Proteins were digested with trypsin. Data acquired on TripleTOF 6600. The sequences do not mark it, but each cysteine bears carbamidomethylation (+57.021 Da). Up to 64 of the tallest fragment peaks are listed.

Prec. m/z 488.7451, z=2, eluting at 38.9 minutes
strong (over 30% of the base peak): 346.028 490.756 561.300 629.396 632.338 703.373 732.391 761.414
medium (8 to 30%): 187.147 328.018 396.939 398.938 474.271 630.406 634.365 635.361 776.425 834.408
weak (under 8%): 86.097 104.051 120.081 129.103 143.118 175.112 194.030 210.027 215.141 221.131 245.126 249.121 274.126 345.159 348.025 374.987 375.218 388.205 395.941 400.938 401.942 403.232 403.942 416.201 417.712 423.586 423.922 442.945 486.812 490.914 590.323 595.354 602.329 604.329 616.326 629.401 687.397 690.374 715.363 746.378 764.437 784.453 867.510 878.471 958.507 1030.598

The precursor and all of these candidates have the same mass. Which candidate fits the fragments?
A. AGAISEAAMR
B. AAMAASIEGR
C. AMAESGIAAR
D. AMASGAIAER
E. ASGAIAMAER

AAMAASIEGR, labeled B. Matched b and y ions: 0 for A, 9 for B, 2 for C, 2 for D and 0 for E.

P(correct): 0.99
Annotation: 474.271 y4, 561.300 y5, 632.338 y6, 703.373 y7, 834.408 y8, 417.712 y8++, 274.126 b3, 345.159 b4, 416.201 b5, 388.205 a5, 86.097 immonium L/I, 104.051 immonium M